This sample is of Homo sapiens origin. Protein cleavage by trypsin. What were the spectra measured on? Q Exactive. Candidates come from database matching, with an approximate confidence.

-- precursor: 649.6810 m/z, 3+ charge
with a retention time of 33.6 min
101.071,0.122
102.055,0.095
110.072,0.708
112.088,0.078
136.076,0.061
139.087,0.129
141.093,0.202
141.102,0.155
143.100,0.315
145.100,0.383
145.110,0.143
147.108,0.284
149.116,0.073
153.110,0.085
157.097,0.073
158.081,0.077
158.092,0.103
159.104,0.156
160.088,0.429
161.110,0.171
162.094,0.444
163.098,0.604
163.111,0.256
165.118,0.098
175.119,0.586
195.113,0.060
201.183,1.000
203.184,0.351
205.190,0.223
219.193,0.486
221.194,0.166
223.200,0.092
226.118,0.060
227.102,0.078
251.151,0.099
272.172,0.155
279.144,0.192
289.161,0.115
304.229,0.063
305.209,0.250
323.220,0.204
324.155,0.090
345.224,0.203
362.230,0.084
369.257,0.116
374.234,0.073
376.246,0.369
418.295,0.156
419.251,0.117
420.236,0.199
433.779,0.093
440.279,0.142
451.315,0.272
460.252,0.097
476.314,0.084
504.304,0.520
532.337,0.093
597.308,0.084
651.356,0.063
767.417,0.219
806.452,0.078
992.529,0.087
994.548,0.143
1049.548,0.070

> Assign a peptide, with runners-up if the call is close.
[iTRAQ8plex]-AQPPEAGPQGLHDLGR (0.99)

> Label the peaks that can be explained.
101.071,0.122 Imm-Q
102.055,0.095 Imm-E
110.072,0.708 Imm-H
112.088,0.078 Imm-R-NH3
136.076,0.061 ?
139.087,0.129 ?
141.093,0.202 ?
141.102,0.155 ?
143.100,0.315 ?
145.100,0.383 ?
145.110,0.143 ?
147.108,0.284 ?
149.116,0.073 ?
153.110,0.085 ?
157.097,0.073 ?
158.081,0.077 ?
158.092,0.103 y1-NH3
159.104,0.156 ?
160.088,0.429 ?
161.110,0.171 ?
162.094,0.444 ?
163.098,0.604 ?
163.111,0.256 ?
165.118,0.098 ?
175.119,0.586 y1
195.113,0.060 ?
201.183,1.000 ?
203.184,0.351 ?
205.190,0.223 ?
219.193,0.486 ?
221.194,0.166 ?
223.200,0.092 ?
226.118,0.060 internal AGP
227.102,0.078 ?
251.151,0.099 ?
272.172,0.155 ?
279.144,0.192 ?
289.161,0.115 ?
304.229,0.063 ?
305.209,0.250 ?
323.220,0.204 ?
324.155,0.090 internal PPE
345.224,0.203 y3
362.230,0.084 ?
369.257,0.116 ?
374.234,0.073 ?
376.246,0.369 b1
418.295,0.156 ?
419.251,0.117 ?
420.236,0.199 ?
433.779,0.093 ?
440.279,0.142 ?
451.315,0.272 ?
460.252,0.097 y4
476.314,0.084 a2
504.304,0.520 b2
532.337,0.093 ?
597.308,0.084 y5
651.356,0.063 ?
767.417,0.219 y7
806.452,0.078 ?
992.529,0.087 y9
994.548,0.143 ?
1049.548,0.070 y10

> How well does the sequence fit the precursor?
A theoretical m/z of 649.6832 puts the error at -3.3 ppm.